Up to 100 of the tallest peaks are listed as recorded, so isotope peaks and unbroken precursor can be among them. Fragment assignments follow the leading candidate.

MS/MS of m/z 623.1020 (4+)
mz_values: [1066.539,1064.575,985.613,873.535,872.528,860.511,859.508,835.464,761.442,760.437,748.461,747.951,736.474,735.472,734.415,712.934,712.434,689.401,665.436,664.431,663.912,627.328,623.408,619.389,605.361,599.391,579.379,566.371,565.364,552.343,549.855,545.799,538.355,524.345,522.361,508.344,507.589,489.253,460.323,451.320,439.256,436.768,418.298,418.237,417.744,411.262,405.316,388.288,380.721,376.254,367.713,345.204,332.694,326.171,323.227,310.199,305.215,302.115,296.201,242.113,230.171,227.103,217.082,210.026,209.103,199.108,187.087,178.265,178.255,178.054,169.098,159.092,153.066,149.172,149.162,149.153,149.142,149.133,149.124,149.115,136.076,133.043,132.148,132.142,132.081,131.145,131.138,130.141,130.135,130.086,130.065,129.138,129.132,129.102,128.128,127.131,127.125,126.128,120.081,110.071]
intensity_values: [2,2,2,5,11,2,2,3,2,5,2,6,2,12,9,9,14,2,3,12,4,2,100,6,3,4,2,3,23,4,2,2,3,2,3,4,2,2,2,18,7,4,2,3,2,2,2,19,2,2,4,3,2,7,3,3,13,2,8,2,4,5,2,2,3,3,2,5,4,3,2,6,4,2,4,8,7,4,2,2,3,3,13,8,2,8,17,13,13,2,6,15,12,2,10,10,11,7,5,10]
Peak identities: y1 at 451.320 | y2 at 508.344 | y3 at 565.364 | y4 at 664.431 | y5 at 735.472 | y6 at 872.528 | y6(2+) at 436.768 | y7 at 985.613 | y8(2+) at 549.855 | y9(2+) at 599.391 | y10(2+) at 663.912 | y11(2+) at 712.434 | y12(2+) at 747.951 | b2 at 619.389 | b2(2+) at 310.199 | b3 at 734.415 | b3(2+) at 367.713 | b4 at 835.464 | b4(2+) at 418.237 | b6 at 1066.539 | b5-H2O(2+) at 489.253 | a1 at 405.316 | internal-AP at 169.098 | internal-PE-CO at 199.108 | internal-HA at 209.103 | internal-DT at 217.082 | internal-PE at 227.103 | internal-WD at 302.115 | internal-PEV at 326.171 | internal-PEVI at 439.256 | internal-PEVIL at 552.343 | internal-PEVILH at 689.401 | imm(H) at 110.071 | imm(C(cam)) at 133.043 | imm(W) at 159.092 | tag ion at 305.215 | reporter at 126.128 | reporter at 127.125 | reporter at 127.131 | reporter at 128.128 | reporter at 129.132 | reporter at 129.138 | reporter at 130.135 | reporter at 130.141 | reporter at 131.138 | reporter at 131.145 | reporter at 132.142 | reporter at 132.148 | y3 iso1 at 566.371 | y4 iso1 at 665.436 | y11(2+) iso1 at 712.934 | y5 iso1 at 736.474 | y6 iso1 at 873.535
Possible peptides:
1. K[+304.2071]WDTC[+57.0215]APEVILHAVGGK[+304.2071] (near certain)
PTMs: a TMTpro tag on K1, carbamidomethylation on C5 and a TMTpro tag on K17
Calculated mass: 2488.3757 Da
Intensity explained: 59%
Bonds covered: 15 of 16
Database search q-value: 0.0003
Precursor neutral mass: 2488.379 Da
Order not fixed by the main ion series: K1-W2

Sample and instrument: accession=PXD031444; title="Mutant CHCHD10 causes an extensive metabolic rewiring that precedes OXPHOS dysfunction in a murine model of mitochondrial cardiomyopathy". Sampled organism(s): Mus musculus. Conditions of this sample: material: heart. Digestion: trypsin. The peptide ions were fragmented by HCD; the mass spectrometer was Orbitrap Fusion Lumos.